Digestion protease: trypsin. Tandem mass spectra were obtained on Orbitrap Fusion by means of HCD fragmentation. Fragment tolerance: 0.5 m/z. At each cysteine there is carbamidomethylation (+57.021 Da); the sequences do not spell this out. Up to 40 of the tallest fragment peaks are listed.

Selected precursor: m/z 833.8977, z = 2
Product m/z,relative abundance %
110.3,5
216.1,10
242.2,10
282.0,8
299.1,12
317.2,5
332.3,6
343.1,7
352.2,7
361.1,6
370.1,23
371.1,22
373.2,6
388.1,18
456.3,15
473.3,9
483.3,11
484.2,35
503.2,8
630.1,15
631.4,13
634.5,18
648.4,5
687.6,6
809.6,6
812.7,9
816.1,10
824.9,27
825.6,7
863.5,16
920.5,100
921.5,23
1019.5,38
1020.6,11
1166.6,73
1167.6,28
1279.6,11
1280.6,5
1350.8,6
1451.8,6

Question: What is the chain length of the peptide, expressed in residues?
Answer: 17 residues.

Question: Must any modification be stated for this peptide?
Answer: No, there is none to report.

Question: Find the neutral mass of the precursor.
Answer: The calculation (m/z − 1.00728) × 2 returns 1665.781 Da.

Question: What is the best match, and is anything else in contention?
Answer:
- QSTAIFVGGGDMAAGER (very high)

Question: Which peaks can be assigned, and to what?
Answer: b2 (216.1); b3-H2O (299.1); b3 (317.2); y3-H2O (343.1); y3 (361.1); b4-H2O (370.1); b4 (388.1); a5 (473.3); b5-H2O (483.3); b5-NH3 (484.2); y5 (503.2); y6 (634.5); b6 (648.4); precursor-H2O++ (824.9); y9 (863.5); y10 (920.5); y10 iso1 (921.5); y11 (1019.5); y11 iso1 (1020.6); y12 (1166.6); y12 iso1 (1167.6); y13 (1279.6); y13 iso1 (1280.6); y14 (1350.8); y15 (1451.8)

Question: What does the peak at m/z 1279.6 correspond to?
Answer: The ion y13 accounts for m/z 1279.6: the last 13 residues (IFVGGGDMAAGER), charge 1+.

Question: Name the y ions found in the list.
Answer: y3, y5, y6, y9, y10, y11, y12, y13, y14 and y15.